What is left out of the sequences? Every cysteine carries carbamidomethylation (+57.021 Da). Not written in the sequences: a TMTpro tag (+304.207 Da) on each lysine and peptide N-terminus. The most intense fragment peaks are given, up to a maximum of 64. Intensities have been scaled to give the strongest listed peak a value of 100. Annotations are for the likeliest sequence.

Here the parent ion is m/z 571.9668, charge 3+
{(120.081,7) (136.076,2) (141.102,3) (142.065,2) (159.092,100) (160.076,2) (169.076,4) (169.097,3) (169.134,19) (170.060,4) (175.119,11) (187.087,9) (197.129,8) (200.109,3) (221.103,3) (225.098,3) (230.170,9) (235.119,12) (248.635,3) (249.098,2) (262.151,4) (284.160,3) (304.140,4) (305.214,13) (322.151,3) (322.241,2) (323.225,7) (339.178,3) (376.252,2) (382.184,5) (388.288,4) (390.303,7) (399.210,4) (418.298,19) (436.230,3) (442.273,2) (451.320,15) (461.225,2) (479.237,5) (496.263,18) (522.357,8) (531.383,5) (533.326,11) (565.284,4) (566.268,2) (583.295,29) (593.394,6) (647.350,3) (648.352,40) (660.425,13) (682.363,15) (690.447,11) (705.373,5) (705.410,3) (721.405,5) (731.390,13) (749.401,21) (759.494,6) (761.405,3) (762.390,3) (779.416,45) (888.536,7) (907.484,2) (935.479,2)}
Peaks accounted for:
175.119,y1
262.151,y2
399.210,y3
200.109,y3++
496.263,y4
248.635,y4++
583.295,y5
682.363,y6
779.416,y7
418.298,b1
533.326,b2
648.352,b3
749.401,b4
935.479,b5
382.184,y3-NH3
479.237,y4-NH3
565.284,y5-H2O
566.268,y5-NH3
761.405,y7-H2O
762.390,y7-NH3
731.390,b4-H2O
390.303,a1
721.405,a4
907.484,a5
169.134,internal-PV-CO
197.129,internal-PV
225.098,internal-HS
235.119,internal-PH
284.160,internal-PVS
304.140,internal-SPH-H2O
322.151,internal-SPH
159.092,immonium W
305.214,intact tag
Rank 1: LDDTWPVSPHSR
Probability: 0.99
Runners-up: -
Modified residues: only the fixed ones
Elemental formula: C70[13C]7H117N19[15N]2O23
Calculated mass: 1712.8807 Da
Explained intensity: 74%
Bond coverage: 11 of 11
Residues the ladder does not order: none

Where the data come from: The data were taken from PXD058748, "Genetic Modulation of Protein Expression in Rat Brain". Organism(s): Rattus norvegicus. The sample: material: whole brain. Enzyme used for proteolysis: trypsin. Tandem mass spectra were obtained on Orbitrap Fusion by means of HCD fragmentation.